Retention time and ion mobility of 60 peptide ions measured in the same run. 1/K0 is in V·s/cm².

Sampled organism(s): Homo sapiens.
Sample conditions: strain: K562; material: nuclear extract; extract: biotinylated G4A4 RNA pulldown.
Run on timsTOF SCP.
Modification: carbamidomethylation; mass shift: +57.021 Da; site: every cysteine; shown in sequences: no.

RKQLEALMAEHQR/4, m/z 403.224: 13.4 min, 1/K0 0.745
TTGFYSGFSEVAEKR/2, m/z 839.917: 24.8 min, 1/K0 1.107
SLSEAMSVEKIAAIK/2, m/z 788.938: 27.1 min, 1/K0 1.097
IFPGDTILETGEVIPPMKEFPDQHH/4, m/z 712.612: 35.7 min, 1/K0 0.913
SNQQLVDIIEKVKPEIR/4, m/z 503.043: 32.6 min, 1/K0 0.793
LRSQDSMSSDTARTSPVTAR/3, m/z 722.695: 12.0 min, 1/K0 0.940
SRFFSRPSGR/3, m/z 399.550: 11.7 min, 1/K0 0.729
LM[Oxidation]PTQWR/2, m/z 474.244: 17.9 min, 1/K0 0.800
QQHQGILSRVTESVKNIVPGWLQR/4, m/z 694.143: 37.9 min, 1/K0 0.909
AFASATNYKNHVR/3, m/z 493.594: 11.6 min, 1/K0 0.790
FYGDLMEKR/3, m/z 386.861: 20.4 min, 1/K0 0.728
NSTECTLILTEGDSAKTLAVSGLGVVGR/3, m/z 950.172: 36.4 min, 1/K0 1.175
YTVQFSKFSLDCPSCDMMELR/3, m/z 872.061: 35.4 min, 1/K0 0.962
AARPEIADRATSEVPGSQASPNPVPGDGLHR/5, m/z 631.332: 18.3 min, 1/K0 0.941
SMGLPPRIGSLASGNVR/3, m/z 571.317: 24.8 min, 1/K0 0.806
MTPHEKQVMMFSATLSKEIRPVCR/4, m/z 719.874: 27.7 min, 1/K0 0.954
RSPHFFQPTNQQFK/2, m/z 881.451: 17.6 min, 1/K0 1.055
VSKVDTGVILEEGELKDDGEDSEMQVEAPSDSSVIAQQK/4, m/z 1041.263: 28.1 min, 1/K0 0.943
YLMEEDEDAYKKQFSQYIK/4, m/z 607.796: 29.9 min, 1/K0 0.876
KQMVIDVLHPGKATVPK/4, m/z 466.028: 18.9 min, 1/K0 0.804
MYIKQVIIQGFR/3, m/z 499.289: 29.2 min, 1/K0 0.816
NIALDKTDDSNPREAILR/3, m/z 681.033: 19.4 min, 1/K0 0.920
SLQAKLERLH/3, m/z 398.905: 16.1 min, 1/K0 0.712
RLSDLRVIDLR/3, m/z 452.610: 24.0 min, 1/K0 0.774
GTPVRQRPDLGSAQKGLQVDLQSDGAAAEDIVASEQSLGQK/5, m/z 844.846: 32.0 min, 1/K0 1.089
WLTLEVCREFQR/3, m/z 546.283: 31.3 min, 1/K0 0.810
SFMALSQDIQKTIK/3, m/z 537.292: 31.1 min, 1/K0 0.783
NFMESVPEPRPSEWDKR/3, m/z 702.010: 24.6 min, 1/K0 0.864
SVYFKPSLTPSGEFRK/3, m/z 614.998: 21.6 min, 1/K0 0.901
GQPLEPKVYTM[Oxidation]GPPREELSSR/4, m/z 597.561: 18.4 min, 1/K0 0.888
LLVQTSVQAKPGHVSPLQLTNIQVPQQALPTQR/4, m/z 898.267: 30.4 min, 1/K0 1.103
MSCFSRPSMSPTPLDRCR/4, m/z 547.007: 19.3 min, 1/K0 0.856
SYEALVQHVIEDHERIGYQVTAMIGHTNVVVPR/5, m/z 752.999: 41.6 min, 1/K0 1.061
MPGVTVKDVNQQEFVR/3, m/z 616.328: 22.7 min, 1/K0 0.883
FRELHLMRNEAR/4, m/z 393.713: 14.8 min, 1/K0 0.740
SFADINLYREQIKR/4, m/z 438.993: 23.8 min, 1/K0 0.756
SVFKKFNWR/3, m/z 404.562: 20.0 min, 1/K0 0.714
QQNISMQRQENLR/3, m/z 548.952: 13.3 min, 1/K0 0.837
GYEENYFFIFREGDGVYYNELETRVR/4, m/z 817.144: 39.5 min, 1/K0 0.993
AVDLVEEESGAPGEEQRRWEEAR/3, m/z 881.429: 22.7 min, 1/K0 0.981
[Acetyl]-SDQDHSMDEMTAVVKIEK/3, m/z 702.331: 26.6 min, 1/K0 0.955
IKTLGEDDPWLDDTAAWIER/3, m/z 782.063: 39.9 min, 1/K0 0.933
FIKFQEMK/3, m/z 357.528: 20.2 min, 1/K0 0.709
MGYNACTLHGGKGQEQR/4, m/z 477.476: 11.3 min, 1/K0 0.806
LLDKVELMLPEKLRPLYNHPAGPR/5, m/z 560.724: 30.3 min, 1/K0 0.847
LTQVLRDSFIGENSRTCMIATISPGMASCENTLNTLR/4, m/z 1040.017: 34.0 min, 1/K0 1.215
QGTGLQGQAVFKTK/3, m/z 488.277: 16.7 min, 1/K0 0.832
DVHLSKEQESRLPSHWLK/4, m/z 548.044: 19.9 min, 1/K0 0.796
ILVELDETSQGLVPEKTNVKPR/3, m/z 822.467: 24.7 min, 1/K0 1.047
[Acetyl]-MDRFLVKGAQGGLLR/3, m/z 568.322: 32.2 min, 1/K0 0.854
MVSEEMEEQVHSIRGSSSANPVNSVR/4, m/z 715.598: 22.1 min, 1/K0 0.979
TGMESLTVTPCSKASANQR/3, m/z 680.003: 17.6 min, 1/K0 0.899
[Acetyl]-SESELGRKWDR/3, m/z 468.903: 17.9 min, 1/K0 0.745
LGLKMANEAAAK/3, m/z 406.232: 15.7 min, 1/K0 0.773
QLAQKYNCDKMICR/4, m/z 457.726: 13.9 min, 1/K0 0.786
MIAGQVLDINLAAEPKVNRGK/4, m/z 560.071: 27.0 min, 1/K0 0.832
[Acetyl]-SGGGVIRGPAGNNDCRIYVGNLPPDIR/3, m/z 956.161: 28.1 min, 1/K0 1.028
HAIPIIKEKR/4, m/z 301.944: 9.6 min, 1/K0 0.643
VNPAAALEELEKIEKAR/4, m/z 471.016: 34.1 min, 1/K0 0.783
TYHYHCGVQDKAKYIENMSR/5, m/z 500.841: 16.8 min, 1/K0 0.818